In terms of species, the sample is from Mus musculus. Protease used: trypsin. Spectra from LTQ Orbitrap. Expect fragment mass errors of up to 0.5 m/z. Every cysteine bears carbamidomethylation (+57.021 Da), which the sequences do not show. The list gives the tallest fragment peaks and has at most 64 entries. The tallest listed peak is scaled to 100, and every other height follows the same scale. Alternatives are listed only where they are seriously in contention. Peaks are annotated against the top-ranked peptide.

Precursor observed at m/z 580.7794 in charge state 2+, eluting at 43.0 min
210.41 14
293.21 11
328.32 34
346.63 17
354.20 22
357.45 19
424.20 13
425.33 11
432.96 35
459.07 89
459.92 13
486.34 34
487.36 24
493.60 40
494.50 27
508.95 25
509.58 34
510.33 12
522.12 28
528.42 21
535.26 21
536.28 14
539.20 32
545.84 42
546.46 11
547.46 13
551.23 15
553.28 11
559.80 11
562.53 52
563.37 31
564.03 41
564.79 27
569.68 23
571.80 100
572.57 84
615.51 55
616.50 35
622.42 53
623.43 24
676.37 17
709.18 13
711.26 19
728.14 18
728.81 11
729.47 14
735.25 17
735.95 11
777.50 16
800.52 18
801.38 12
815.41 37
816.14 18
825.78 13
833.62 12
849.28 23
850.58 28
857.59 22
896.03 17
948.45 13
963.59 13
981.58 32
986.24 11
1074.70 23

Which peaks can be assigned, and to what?
y_2 328.32
b_4 432.96
y_4 486.34
b_5-18 or y_9-18(2+) 528.42
b_5 546.46
precursor-18(2+) 571.80
y_5 615.51
b_8-18 815.41
y_7 857.59

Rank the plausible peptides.
SSEEIESAFR(+6.02) - 99%

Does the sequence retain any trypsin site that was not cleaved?
Missed sites: 0.

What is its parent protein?
Spectrin alpha chain, non-erythrocytic 1 (Sptan1, P16546), residues 2405 to 2414.

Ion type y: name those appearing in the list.
y2, y4, y5 and y7.

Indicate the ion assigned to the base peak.
It is precursor-18(2+) at m/z 571.80: the whole peptide after loss of water.